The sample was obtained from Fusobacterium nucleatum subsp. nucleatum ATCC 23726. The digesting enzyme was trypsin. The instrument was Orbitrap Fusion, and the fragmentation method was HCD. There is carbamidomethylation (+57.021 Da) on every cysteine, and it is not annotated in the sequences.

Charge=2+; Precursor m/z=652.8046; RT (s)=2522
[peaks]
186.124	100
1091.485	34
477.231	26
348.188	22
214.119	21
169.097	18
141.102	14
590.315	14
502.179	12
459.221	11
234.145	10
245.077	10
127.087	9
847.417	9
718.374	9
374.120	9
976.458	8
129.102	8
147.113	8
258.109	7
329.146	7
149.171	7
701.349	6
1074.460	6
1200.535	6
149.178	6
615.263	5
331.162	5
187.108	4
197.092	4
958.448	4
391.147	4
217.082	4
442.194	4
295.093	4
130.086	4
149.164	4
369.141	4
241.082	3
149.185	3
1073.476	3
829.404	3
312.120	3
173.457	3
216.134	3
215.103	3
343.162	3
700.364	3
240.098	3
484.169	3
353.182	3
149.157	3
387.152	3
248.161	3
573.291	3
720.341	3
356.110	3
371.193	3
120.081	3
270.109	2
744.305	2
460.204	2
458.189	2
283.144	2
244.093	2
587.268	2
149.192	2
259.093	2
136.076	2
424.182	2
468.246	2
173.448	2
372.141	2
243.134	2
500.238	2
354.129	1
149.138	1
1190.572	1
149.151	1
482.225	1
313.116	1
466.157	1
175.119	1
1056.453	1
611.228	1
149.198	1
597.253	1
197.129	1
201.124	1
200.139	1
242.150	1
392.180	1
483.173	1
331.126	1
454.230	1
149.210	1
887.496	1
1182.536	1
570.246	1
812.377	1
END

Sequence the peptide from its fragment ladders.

Precursor: m/z 652.8046; charge: 2+; neutral mass: 1303.595 Da.

Start at 19.018 (water plus a proton) and follow the y series from the C-terminus:
y1 147.113: +128.095 = K
y2 234.145: +87.032 = S
y3 348.188: +114.043 = N
y4 477.231: +129.043 = E
y5 590.315: +113.084 = L/I
y6 718.374: +128.059 = Q
y7 847.417: +129.043 = E
y8 976.458: +129.041 = E
y9 1091.485: +115.027 = D
What remains between the final y ion and the whole peptide (MH+)? 213.12 = a gap that could be G + R, or N + V

b-ion ladder, read starting at the N-terminus, from a single proton (1.007):
b2 214.119: +213.112 = a gap that could be G + R, or N + V
b3 329.146: +115.027 = D
b4 458.189: +129.043 = E

Result: [gap 213.112]DEEQLENSK, incomplete where a mass is shown. Read L as L or I.

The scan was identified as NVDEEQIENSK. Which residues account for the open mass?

The gap of 213.112 is NV, calculated 213.111.
Whole peptide: calculated 1303.589 Da, measured 1303.595.

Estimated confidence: firm
Annotation: 147.11 -> y1, 234.15 -> y2, 348.19 -> y3, 477.23 -> y4, 590.32 -> y5, 718.37 -> y6, 847.42 -> y7, 976.46 -> y8, 1091.49 -> y9, 214.12 -> b2, 329.15 -> b3, 458.19 -> b4, 129.10 -> y1-H2O, 130.09 -> y1-NH3, 216.13 -> y2-H2O, 331.16 -> y3-NH3, 459.22 -> y4-H2O, 460.20 -> y4-NH3, 573.29 -> y5-NH3, 700.36 -> y6-H2O, 701.35 -> y6-NH3, 829.40 -> y7-H2O, 958.45 -> y8-H2O, 1073.48 -> y9-H2O, 1074.46 -> y9-NH3, 587.27 -> y10-NH3 2+, 197.09 -> b2-NH3, 312.12 -> b3-NH3, 186.12 -> a2, 187.11 -> internal VD-CO, 215.10 -> internal VD, 217.08 -> internal DE-CO, 240.10 -> internal EQ-H2O, 241.08 -> internal EE-H2O, 242.15 -> internal QI, 243.13 -> internal IE, 244.09 -> internal EN, 245.08 -> internal DE, 258.11 -> internal EQ, 259.09 -> internal EE, 313.12 -> internal ENS-H2O, 331.13 -> internal ENS, 353.18 -> internal EQI-H2O, 356.11 -> internal DEE-H2O, 369.14 -> internal EEQ-H2O, 371.19 -> internal EQI, 374.12 -> internal DEE, 387.15 -> internal EEQ, 500.24 -> internal EEQI, 502.18 -> internal DEEQ